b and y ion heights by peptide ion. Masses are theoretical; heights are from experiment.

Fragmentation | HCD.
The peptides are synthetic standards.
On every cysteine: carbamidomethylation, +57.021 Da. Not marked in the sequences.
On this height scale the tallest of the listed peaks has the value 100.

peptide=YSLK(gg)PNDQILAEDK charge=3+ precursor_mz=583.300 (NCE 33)
| 147.113 | 19 | [y1+]
| 251.103 | 26 | [b2+]
| 262.140 | 40 | [y2+]
| 391.182 | 17 | [y3+]
| 462.219 | 56 | [y4+]
| 571.788 | 23 | [y10++]
| 575.304 | 100 | [y5+]
| 606.325 | 29 | [b4+]
| 688.388 | 45 | [y6+]
| 692.857 | 19 | [y11++]
| 816.446 | 12 | [y7+]
| 817.420 | 6 | [b6+]
| 931.473 | 13 | [y8+]
| 932.447 | 6 | [b7+]
| 1045.516 | 10 | [y9+]
| 1060.506 | 11 | [b8+]
| 1142.569 | 64 | [y10+]

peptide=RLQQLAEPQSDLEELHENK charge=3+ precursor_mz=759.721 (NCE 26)
| 147.113 | 3 | [y1+]
| 261.156 | 7 | [y2+]
| 263.658 | 2 | [b4++]
| 320.200 | 9 | [b5++]
| 355.719 | 7 | [b6++]
| 390.198 | 6 | [y3+]
| 398.251 | 3 | [b3+]
| 420.240 | 4 | [b7++]
| 449.717 | 2 | [y7++]
| 506.259 | 7 | [y8++]
| 526.310 | 12 | [b4+]
| 527.257 | 12 | [y4+]
| 532.796 | 2 | [b9++]
| 563.772 | 2 | [y9++]
| 576.312 | 2 | [b10++]
| 607.288 | 6 | [y10++]
| 633.826 | 3 | [b11++]
| 639.394 | 15 | [b5+]
| 640.341 | 6 | [y5+]
| 671.318 | 2 | [y11++]
| 690.367 | 3 | [b12++]
| 710.431 | 26 | [b6+]
| 719.844 | 62 | [y12++]
| 754.889 | 3 | [b13++]
| 769.384 | 10 | [y6+]
| 784.365 | 2 | [y13++]
| 819.410 | 3 | [b14++]
| 839.473 | 100 | [b7+]
| 875.952 | 1 | [b15++]
| 898.427 | 14 | [y7+]
| 944.482 | 4 | [b16++]
| 1009.003 | 5 | [b17++]
| 1011.511 | 7 | [y8+]
| 1064.585 | 5 | [b9+]
| 1066.024 | 4 | [b18++]
| 1126.537 | 8 | [y9+]
| 1151.617 | 1 | [b10+]
| 1213.570 | 18 | [y10+]
| 1266.644 | 5 | [b11+]
| 1341.628 | 3 | [y11+]
| 1438.681 | 11 | [y12+]
| 1567.724 | 1 | [y13+]

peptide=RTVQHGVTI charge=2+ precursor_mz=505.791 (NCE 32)
| 132.102 | 2 | [y1+]
| 233.150 | 14 | [y2+]
| 311.675 | 25 | [b5++]
| 340.185 | 100 | [b6++]
| 357.224 | 2 | [b3+]
| 389.720 | 29 | [b7++]
| 440.243 | 11 | [b8++]
| 485.283 | 17 | [b4+]
| 526.298 | 2 | [y5+]
| 622.342 | 11 | [b5+]
| 679.363 | 10 | [b6+]
| 778.432 | 9 | [b7+]

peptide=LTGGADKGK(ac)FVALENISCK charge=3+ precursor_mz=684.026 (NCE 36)
| 147.113 | 23 | [y1+]
| 215.139 | 48 | [b2+]
| 307.143 | 60 | [y2+]
| 394.175 | 100 | [y3+]
| 435.738 | 5 | [b9++]
| 507.260 | 27 | [y4+]
| 509.272 | 4 | [b10++]
| 621.302 | 46 | [y5+]
| 750.345 | 66 | [y6+]
| 768.416 | 6 | [y13++]
| 863.429 | 45 | [y7+]
| 870.468 | 18 | [b9+]
| 918.470 | 30 | [y17++]
| 934.466 | 72 | [y8+]
| 968.993 | 17 | [y18++]
| 1017.536 | 23 | [b10+]
| 1033.535 | 25 | [y9+]
| 1116.605 | 5 | [b11+]
| 1180.603 | 32 | [y10+]
| 1187.642 | 6 | [b12+]
| 1407.730 | 18 | [y12+]

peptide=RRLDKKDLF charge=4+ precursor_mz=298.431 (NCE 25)
| 157.108 | 3 | [b2++]
| 166.086 | 84 | [y1+]
| 266.508 | 17 | [b6+++]
| 271.164 | 86 | [b4++]
| 279.170 | 5 | [y2+]
| 293.504 | 2 | [y7+++]
| 304.851 | 66 | [b7+++]
| 313.210 | 3 | [b2+]
| 325.697 | 4 | [y5++]
| 335.211 | 18 | [b5++]
| 342.545 | 71 | [b8+++]
| 399.259 | 37 | [b6++]
| 439.753 | 4 | [y7++]
| 456.772 | 100 | [b7++]
| 541.320 | 11 | [b4+]

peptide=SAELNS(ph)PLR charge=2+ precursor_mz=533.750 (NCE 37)
| 159.076 | 100 | [b2+]
| 175.119 | 87 | [y1+]
| 288.119 | 55 | [b3+]
| 385.256 | 83 | [y3+]
| 390.194 | 9 | [y6++]
| 552.254 | 7 | [y4+]
| 666.297 | 21 | [y5+]
| 779.381 | 21 | [y6+]
| 908.424 | 10 | [y7+]

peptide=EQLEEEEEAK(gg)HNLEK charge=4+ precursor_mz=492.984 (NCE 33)
| 147.113 | 78 | [y1+]
| 258.108 | 58 | [b2+]
| 276.155 | 47 | [y2+]
| 320.674 | 11 | [y5++]
| 371.193 | 25 | [b3+]
| 389.239 | 29 | [y3+]
| 441.743 | 32 | [y6++]
| 477.262 | 83 | [y7++]
| 490.567 | 9 | [y11+++]
| 500.235 | 20 | [b4+]
| 503.282 | 58 | [y4+]
| 541.783 | 78 | [y8++]
| 606.304 | 84 | [y9++]
| 629.278 | 10 | [b5+]
| 640.341 | 100 | [y5+]
| 670.826 | 78 | [y10++]
| 735.347 | 79 | [y11++]
| 799.868 | 58 | [y12++]
| 882.479 | 27 | [y6+]
| 953.516 | 32 | [y7+]
| 1082.559 | 15 | [y8+]

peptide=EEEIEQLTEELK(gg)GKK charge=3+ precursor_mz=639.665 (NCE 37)
| 147.113 | 18 | [y1+]
| 259.092 | 32 | [b2+]
| 275.208 | 6 | [y2+]
| 332.229 | 41 | [y3+]
| 344.229 | 2 | [y5++]
| 388.135 | 12 | [b3+]
| 408.751 | 2 | [y6++]
| 501.219 | 3 | [b4+]
| 523.796 | 23 | [y8++]
| 574.367 | 49 | [y4+]
| 580.338 | 21 | [y9++]
| 630.262 | 2 | [b5+]
| 644.367 | 7 | [y10++]
| 687.451 | 41 | [y5+]
| 708.888 | 21 | [y11++]
| 765.430 | 7 | [y12++]
| 816.494 | 49 | [y6+]
| 945.536 | 53 | [y7+]
| 1046.584 | 100 | [y8+]
| 1159.668 | 47 | [y9+]
| 1287.727 | 8 | [y10+]
| 1416.769 | 7 | [y11+]

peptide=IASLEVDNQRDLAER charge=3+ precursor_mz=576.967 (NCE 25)
| 175.119 | 2 | [y1+]
| 185.128 | 37 | [b2+]
| 272.160 | 8 | [b3+]
| 488.283 | 3 | [y4+]
| 501.260 | 8 | [y8++]
| 558.773 | 8 | [y9++]
| 608.307 | 20 | [y10++]
| 672.829 | 36 | [y11++]
| 729.371 | 15 | [y12++]
| 772.887 | 100 | [y13++]
| 808.405 | 36 | [y14++]

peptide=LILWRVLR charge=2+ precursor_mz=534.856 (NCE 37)
| 175.119 | 100 | [y1+]
| 227.175 | 68 | [b2+]
| 288.203 | 8 | [y2+]
| 340.259 | 7 | [b3+]
| 365.230 | 12 | [y5++]
| 387.271 | 16 | [y3+]
| 421.772 | 28 | [y6++]
| 478.314 | 19 | [y7++]
| 526.339 | 37 | [b4+]
| 543.373 | 5 | [y4+]
| 682.440 | 21 | [b5+]
| 729.452 | 11 | [y5+]
| 781.508 | 16 | [b6+]
| 842.536 | 20 | [y6+]
| 894.592 | 23 | [b7+]

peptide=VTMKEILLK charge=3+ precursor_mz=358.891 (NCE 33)
| 147.113 | 100 | [y1+]
| 187.144 | 4 | [y3++]
| 201.123 | 13 | [b2+]
| 260.197 | 55 | [y2+]
| 372.255 | 8 | [y6++]
| 373.281 | 32 | [y3+]
| 437.775 | 5 | [y7++]
| 460.259 | 2 | [b4+]
| 486.365 | 17 | [y4+]
| 488.299 | 6 | [y8++]
| 589.301 | 7 | [b5+]
| 615.408 | 34 | [y5+]
| 702.385 | 2 | [b6+]
| 743.503 | 49 | [y6+]
| 874.543 | 4 | [y7+]

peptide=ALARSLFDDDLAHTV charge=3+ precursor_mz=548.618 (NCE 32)
| 110.071 | 46 | [immonium H]
| 118.086 | 3 | [y1+]
| 185.128 | 33 | [b2+]
| 219.134 | 10 | [y2+]
| 250.153 | 1 | [b5++]
| 256.166 | 3 | [b3+]
| 270.661 | 3 | [y5++]
| 306.695 | 2 | [b6++]
| 356.193 | 53 | [y3+]
| 380.229 | 1 | [b7++]
| 412.267 | 11 | [b4+]
| 427.230 | 42 | [y4+]
| 495.256 | 2 | [b9++]
| 499.299 | 23 | [b5+]
| 540.314 | 27 | [y5+]
| 552.770 | 3 | [b10++]
| 612.383 | 100 | [b6+]
| 655.341 | 26 | [y6+]
| 694.844 | 3 | [y12++]
| 713.360 | 3 | [b13++]
| 730.362 | 54 | [y13++]
| 759.451 | 31 | [b7+]
| 770.368 | 26 | [y7+]
| 786.904 | 9 | [y14++]
| 874.478 | 20 | [b8+]
| 885.395 | 36 | [y8+]
| 989.505 | 7 | [b9+]
| 1032.463 | 6 | [y9+]
| 1104.532 | 49 | [b10+]
| 1217.616 | 4 | [b11+]

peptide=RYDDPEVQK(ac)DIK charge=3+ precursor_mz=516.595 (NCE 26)
| 147.113 | 9 | [y1+]
| 260.197 | 15 | [y2+]
| 275.616 | 1 | [b4++]
| 324.143 | 11 | [b5++]
| 337.198 | 7 | [y5++]
| 375.224 | 6 | [y3+]
| 386.732 | 13 | [y6++]
| 388.664 | 10 | [b6++]
| 435.199 | 5 | [b3+]
| 438.198 | 3 | [b7++]
| 499.779 | 11 | [y8++]
| 502.228 | 1 | [b8++]
| 545.329 | 29 | [y4+]
| 550.226 | 88 | [b4+]
| 587.280 | 3 | [b9++]
| 647.278 | 29 | [b5+]
| 673.388 | 74 | [y5+]
| 772.456 | 53 | [y6+]
| 776.321 | 100 | [b6+]
| 875.389 | 14 | [b7+]
| 901.499 | 8 | [y7+]
| 1003.448 | 3 | [b8+]
| 1288.580 | 1 | [b10+]

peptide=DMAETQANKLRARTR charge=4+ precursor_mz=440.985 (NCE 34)
| 175.119 | 22 | [y1+]
| 247.075 | 20 | [b2+]
| 276.167 | 3 | [y2+]
| 318.112 | 3 | [b3+]
| 362.560 | 3 | [y9+++]
| 386.749 | 2 | [y6++]
| 405.246 | 7 | [y10+++]
| 438.929 | 62 | [y11+++]
| 450.796 | 2 | [y7++]
| 481.943 | 38 | [y12+++]
| 503.305 | 1 | [y4+]
| 505.622 | 100 | [y13+++]
| 507.818 | 9 | [y8++]
| 543.336 | 24 | [y9++]
| 549.302 | 3 | [y14+++]
| 607.365 | 19 | [y10++]
| 657.889 | 34 | [y11++]
| 659.406 | 1 | [y5+]
| 722.411 | 5 | [y12++]